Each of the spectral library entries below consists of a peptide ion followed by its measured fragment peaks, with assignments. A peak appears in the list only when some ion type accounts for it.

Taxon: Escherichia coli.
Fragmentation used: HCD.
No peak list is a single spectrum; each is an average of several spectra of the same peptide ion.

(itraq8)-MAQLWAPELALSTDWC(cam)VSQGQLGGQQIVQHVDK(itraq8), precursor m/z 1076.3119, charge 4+
101.072 15 Imm-Q
110.073 28 Imm-H
133.044 9 Imm-C(cam)
141.104 13 internal AP-CO
159.093 61 Imm-W
169.098 10 internal AP
199.109 15 internal PE-CO
227.105 62 internal PE
298.142 14 internal APE
305.212 20 whole tag
340.190 33 internal PEL
411.228 27 internal APEL
436.255 22 b1+
451.319 59 y1+
468.266 11 internal LWAP
507.292 11 b2+
566.350 22 y2+
635.354 34 b3+
665.419 14 y3+
748.438 51 b4+
756.937 13 y11++
757.438 15 y11++ isotope
802.475 22 y4+
906.520 20 a5+
913.509 8 y5-NH3+
930.527 9 y5+
934.520 39 b5+
1005.556 100 b6+
1013.558 16 y16++
1231.660 15 b8+
1232.661 17 b8+ isotope
1415.760 13 b10+
1512.848 11 y11+
1513.828 8 y11+ isotope
ID confidence: confident, 99%

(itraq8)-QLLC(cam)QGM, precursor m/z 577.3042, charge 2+
101.072 16 Imm-Q
104.054 23 Imm-M
133.044 42 Imm-C(cam)
150.059 41 y1+
207.081 16 y2+
305.210 17 whole tag
317.129 15 y3-H2O+
346.120 6 internal C(cam)QG
405.276 9 a1+
433.270 100 b1+
478.146 7 y4-NH3+
518.361 15 a2+
546.355 71 b2+
631.443 8 a3+
659.440 30 b3+
819.473 6 b4+
ID confidence: confident, 99%

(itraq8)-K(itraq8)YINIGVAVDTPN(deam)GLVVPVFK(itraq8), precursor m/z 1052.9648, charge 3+
136.077 10 Imm-Y
197.130 8 internal VP
228.136 10 internal IN
270.110 11 internal PN(deam)G
305.212 21 whole tag
369.258 14 b1++
383.198 11 internal PN(deam)GL
450.795 14 b2++
451.322 43 y1+
482.268 17 internal PN(deam)GLV
507.341 14 b3++
564.358 40 b4++
581.338 16 internal PN(deam)GLVV
598.388 24 y2+
620.902 22 b5++
649.412 64 b6++
687.915 8 y10++
688.427 8 y10++ isotope
698.946 31 b7++
734.466 40 b8++
737.517 15 b1+
783.996 11 b9++
794.514 100 y4+
841.519 18 b10++
893.584 17 y5+
900.581 9 b2+
1162.744 9 y8+
1240.785 8 b5+
1374.849 14 y10+
ID confidence: confident, 99%